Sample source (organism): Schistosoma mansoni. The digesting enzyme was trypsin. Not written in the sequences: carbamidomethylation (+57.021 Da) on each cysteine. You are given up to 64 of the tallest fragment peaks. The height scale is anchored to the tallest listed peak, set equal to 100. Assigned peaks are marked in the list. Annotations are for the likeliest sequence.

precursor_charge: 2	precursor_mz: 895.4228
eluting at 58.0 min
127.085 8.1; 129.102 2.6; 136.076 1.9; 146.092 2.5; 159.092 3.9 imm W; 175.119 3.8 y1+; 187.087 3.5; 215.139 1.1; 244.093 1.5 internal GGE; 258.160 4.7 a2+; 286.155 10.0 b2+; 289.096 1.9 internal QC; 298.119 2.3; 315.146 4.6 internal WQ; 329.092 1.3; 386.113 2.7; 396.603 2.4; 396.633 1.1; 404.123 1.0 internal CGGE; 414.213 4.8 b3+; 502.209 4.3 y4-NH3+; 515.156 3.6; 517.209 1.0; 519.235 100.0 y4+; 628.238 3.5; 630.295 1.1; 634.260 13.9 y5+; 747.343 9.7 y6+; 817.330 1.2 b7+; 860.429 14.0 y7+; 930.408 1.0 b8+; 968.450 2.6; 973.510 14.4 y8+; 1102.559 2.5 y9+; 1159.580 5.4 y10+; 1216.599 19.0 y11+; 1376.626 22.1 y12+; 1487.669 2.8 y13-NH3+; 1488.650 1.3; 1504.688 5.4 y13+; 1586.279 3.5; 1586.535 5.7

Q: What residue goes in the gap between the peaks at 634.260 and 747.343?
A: The spacing of 113.083 matches leucine or isoleucine (L/I), whose residue mass is 113.084.

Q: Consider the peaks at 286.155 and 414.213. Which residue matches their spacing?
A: The observed gap, 128.058, agrees with the residue mass of glutamine (Q), 128.059.

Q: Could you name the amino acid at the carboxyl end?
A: Residue: arginine (R).

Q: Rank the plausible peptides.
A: VWQCGGELLIDPCSR (0.99)